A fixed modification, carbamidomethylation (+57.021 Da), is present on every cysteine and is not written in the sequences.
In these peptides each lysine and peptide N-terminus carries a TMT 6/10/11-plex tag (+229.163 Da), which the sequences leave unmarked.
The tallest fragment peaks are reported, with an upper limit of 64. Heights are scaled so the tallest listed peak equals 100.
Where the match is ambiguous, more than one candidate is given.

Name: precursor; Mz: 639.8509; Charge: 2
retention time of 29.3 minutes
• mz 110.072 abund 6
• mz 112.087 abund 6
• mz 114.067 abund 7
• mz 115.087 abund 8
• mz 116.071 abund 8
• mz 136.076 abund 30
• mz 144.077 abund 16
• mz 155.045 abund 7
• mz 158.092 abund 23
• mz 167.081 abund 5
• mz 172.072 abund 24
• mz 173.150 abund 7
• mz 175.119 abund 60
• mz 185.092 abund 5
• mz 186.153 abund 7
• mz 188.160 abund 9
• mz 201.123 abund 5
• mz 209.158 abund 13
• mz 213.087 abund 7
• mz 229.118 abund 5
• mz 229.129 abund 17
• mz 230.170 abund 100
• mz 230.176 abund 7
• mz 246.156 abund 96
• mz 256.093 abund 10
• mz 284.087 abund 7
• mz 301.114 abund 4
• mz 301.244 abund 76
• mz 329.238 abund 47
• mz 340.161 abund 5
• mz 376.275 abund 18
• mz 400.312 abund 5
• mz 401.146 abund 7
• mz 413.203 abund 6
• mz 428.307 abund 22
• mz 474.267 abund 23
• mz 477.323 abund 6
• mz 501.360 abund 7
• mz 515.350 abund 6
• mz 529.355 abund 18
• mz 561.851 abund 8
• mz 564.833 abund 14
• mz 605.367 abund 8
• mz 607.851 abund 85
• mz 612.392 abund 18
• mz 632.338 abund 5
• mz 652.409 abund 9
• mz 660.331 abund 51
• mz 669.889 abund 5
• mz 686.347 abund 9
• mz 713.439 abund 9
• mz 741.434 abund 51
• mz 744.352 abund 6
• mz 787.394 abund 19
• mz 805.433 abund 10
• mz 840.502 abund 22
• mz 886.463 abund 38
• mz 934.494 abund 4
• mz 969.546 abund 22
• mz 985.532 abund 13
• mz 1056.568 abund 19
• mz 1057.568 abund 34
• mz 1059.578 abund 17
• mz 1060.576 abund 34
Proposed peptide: VVTM[+15.9949]EVEAR
Match probability: 99%
Alternative assignments: nothing close
Modifications: oxidation on M4
Chemical formula: C51[13C]4H96N13[15N]O18S
Calculated mass: 1277.6852 Da
Precursor mass error: +1.6 ppm
Bonds covered: 6 of 8
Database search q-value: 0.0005
Interpreted peaks: {"175.12": "y1", "246.16": "y2", "474.27": "y4", "329.24": "b1", "428.31": "b2", "529.36": "b3", "805.43": "b5", "158.09": "y1-NH3", "229.13": "y2-NH3", "686.35": "y6-CH4SO", "787.39": "y7-CH4SO", "886.46": "y8-CH4SO", "612.39": "b4-CH4SO", "741.43": "b5-CH4SO", "840.50": "b6-CH4SO", "969.55": "b7-CH4SO", "301.24": "a1", "400.31": "a2", "501.36": "a3", "607.85": "prec-CH4SO(2+)", "112.09": "R-NH3 immonium", "230.17": "cleaved tag"}

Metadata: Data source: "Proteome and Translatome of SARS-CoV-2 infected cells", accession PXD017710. Material from Homo sapiens was analysed. Human cells were infected with SARS-CoV-2 and their proteome and translatome were profiled at 2, 6, 10 and 24 hours after infection. Samples were multiplexed with TMT labelling, with a bridge channel of control sample, and the pooled multiplex was fractionated by high-pH reversed-phase chromatography. Experimental condition: run type: fraction series; material: cells; fraction: 3. enzyme=trypsin. Mass spectrometer Q Exactive HF, fragmentation HCD.